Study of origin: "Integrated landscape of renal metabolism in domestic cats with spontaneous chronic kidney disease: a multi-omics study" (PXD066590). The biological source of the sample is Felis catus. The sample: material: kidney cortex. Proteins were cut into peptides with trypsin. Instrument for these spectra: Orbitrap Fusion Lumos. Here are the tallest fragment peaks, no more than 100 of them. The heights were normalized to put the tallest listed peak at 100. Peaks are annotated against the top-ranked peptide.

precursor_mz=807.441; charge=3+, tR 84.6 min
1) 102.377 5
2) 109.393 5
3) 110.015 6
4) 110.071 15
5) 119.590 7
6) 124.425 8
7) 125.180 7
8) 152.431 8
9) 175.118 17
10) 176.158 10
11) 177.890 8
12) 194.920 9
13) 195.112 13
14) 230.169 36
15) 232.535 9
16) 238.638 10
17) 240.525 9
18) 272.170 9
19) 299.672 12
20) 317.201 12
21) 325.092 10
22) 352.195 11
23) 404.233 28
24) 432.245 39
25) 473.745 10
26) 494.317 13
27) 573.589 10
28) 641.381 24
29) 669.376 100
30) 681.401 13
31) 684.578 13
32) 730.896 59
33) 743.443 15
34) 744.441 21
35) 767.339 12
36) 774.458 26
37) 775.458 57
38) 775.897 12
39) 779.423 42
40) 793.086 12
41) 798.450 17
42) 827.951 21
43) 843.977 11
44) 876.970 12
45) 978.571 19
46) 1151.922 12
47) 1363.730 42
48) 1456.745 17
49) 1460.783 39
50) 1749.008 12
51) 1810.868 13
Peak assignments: 175.118 y1 | 272.170 y2 | 681.401 y6 | 978.571 y9 | 1363.730 y14 | 1460.783 y15 | 730.896 y15^2+ | 779.423 y16^2+ | 827.951 y17^2+ | 317.201 b1 | 404.233 b2 | 669.376 b5 | 641.381 a5 | 195.112 int(PP) | 230.169 intact tag
Plausible peptides:
* (tmt)-SSPPAPPPPPGSGSPVTPQALPR (confidence 99%)
Mods: a TMT 6/10/11-plex tag on the N-terminus
Formula: C106[13C]4H175N28[15N]O32
Theoretical neutral mass: 2419.3062 Da
From protein: SH3 domain binding protein 1 (SH3BP1, A0ABI8A0Z6)